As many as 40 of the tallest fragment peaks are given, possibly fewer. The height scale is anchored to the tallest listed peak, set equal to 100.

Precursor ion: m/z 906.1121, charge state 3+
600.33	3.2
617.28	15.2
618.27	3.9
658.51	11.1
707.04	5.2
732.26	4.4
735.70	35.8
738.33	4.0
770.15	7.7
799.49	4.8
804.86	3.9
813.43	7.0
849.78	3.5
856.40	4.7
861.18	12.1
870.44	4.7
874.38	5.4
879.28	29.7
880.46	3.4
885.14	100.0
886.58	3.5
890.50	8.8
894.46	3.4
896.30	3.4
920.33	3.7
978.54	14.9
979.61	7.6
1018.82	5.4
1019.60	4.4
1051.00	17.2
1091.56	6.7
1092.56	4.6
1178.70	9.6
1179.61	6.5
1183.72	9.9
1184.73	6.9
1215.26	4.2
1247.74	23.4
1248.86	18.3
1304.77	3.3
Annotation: 617.28 y5+, 732.26 y6+, 879.28 y7+, 978.54 y8+, 1091.56 y9+, 1178.70 y10+, 658.51 y11++, 707.04 y12++, 735.70 y13++, 920.33 b7+, 1247.74 b10+, 1304.77 b11+, 770.15 b13++, 813.43 b14++, 1051.00 b18++, 600.33 y5-NH3+, 861.18 b15-H2O++, 618.27 y5+ isotope, 880.46 y7+ isotope, 979.61 y8+ isotope, 1092.56 y9+ isotope, 1179.61 y10+ isotope, 1248.86 b10+ isotope
Best match: [TMT6plex]-GM[Oxidation]EQTAGVIDGPHSIVFDQAENR
Chance of being right: 99%
Molecular formula: C112[13C]4H183N32[15N]O40S
Theoretical neutral mass: 2715.3125 Da
Precursor error: +0.7 ppm
Bond coverage: 10 of 22
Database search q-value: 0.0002
Protein: ornithine carbamoyltransferase (PAPYR_1385, A0ABQ8UXT3)
Position in protein: 273-295

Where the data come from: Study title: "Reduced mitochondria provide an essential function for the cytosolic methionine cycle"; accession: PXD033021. Biological source: Paratrimastix pyriformis. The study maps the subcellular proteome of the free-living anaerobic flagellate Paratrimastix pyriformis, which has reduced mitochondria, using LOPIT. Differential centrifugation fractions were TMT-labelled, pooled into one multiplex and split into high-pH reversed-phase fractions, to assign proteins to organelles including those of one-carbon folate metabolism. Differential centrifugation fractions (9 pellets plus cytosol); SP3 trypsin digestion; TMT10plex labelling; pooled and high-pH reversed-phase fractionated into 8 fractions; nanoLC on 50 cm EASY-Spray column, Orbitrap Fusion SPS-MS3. Digestion enzyme: trypsin. Acquisition details: instrument Orbitrap Fusion, fragmentation CID. Fragment masses are of low resolution, good to about 0.5 m/z.